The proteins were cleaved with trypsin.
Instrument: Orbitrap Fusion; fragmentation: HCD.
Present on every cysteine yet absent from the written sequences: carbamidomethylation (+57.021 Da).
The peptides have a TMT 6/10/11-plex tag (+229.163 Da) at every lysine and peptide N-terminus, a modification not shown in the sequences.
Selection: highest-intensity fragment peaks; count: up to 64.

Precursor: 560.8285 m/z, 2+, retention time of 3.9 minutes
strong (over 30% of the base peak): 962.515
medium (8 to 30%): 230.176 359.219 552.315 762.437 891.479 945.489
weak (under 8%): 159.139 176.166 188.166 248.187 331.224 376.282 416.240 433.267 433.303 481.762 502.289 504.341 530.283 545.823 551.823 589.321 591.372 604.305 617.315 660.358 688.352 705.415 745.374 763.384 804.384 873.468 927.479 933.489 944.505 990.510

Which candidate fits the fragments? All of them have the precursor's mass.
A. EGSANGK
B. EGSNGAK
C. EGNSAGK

EGNSAGK (C). b and y ions that find a matching peak: 8 for A, 8 for B and 12 for C.

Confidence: 0.99
What each peak is: 331.224 = a1, 359.219 = b1, 376.282 = y1, 416.240 = b2, 433.303 = y2, 502.289 = a3, 504.341 = y3, 530.283 = b3, 551.823 = parent-H2O++, 552.315 = parent-NH3++, 589.321 = a4, 591.372 = y4, 617.315 = b4, 660.358 = a5, 688.352 = b5, 705.415 = y5, 745.374 = b6, 762.437 = y6